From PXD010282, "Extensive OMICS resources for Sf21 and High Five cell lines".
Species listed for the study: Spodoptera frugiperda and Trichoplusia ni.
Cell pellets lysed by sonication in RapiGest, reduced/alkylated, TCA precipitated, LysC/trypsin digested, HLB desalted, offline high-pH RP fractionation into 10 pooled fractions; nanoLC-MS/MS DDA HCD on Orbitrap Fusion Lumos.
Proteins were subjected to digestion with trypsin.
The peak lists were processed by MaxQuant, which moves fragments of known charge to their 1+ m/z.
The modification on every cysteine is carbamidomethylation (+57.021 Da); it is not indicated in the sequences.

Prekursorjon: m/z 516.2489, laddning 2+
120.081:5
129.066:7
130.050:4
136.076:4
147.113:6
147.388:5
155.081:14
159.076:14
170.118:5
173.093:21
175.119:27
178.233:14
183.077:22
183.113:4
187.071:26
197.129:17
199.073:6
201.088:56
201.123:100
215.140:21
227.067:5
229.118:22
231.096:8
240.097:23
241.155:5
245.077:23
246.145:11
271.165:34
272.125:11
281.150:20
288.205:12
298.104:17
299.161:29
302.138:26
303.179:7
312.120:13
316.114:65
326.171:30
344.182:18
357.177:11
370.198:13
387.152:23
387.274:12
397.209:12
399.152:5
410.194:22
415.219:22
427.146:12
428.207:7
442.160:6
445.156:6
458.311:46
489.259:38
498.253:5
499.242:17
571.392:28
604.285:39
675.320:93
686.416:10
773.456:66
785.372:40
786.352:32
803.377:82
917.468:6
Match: DLQADWQR
Confidence: 99%
Modified residues: none
Elemental formula: C44H66N14O15
Explained intensity: 35%
Bond coverage: 6 of 7
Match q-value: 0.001
Source protein: Spectrin beta chain, non-erythrocytic 1 isoform X1 (LOC113507246, A0A7E5WZP3)
Protein positions: 2364-2371
Order not shown by the fragments: D1-L2
Marked peaks: 201.123 a2, 675.320 y5, 803.377 y6, 785.372 y6-H2O, 604.285 y4, 489.259 y3, 786.352 y6-NH3, 175.119 y1, 229.118 b2, 357.177 b3, 303.179 y2, 428.207 b4